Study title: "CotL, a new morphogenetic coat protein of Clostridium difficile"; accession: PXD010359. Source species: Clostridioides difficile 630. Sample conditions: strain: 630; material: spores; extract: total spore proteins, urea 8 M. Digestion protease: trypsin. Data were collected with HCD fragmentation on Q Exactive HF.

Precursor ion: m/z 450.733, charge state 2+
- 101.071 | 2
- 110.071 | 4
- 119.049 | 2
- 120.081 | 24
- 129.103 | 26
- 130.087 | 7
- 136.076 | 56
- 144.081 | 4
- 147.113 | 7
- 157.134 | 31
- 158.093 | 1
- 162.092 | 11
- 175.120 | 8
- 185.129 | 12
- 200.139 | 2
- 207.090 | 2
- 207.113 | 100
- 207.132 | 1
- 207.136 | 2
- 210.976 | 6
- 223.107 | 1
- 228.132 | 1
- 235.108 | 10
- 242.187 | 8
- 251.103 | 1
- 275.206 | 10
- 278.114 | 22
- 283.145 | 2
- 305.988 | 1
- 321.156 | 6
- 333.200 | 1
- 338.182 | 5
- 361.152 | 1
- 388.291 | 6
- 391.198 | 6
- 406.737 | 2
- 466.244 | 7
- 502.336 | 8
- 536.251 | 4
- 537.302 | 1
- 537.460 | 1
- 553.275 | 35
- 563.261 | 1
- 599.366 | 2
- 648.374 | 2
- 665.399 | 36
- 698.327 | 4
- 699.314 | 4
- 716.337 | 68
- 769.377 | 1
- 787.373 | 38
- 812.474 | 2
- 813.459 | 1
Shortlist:
1. LAYSQYR, probability 99%
PTMs: none
Molecular formula: C41H61N11O12
Matched intensity: 47%
Bonds covered: 6 of 6
Source protein: ATP synthase subunit alpha (atpA, Q180W8)
Location: 384-390
Observed mass: 899.451 Da
Fragment matches: 175.120 is y(1), 338.182 is y(2), 466.244 is y(3), 553.275 is y(4), 716.337 is y(5), 787.373 is y(6), 185.129 is b(2), 158.093 is y(1)-17, 321.156 is y(2)-17, 536.251 is y(4)-17, 698.327 is y(5)-18, 699.314 is y(5)-17, 769.377 is y(6)-18, 157.134 is a(2), 223.107 is int(YS-28), 251.103 is int(YS), 101.071 is Q immonium, 136.076 is Y immonium
Further peaks fit a co-eluting peptide: SFYNLKK (2+), giving 147.113 is y(1), 235.108 is b(2), 275.206 is y(2), 388.291 is y(3), 502.336 is y(4), 665.399 is y(5), 812.474 is y(6)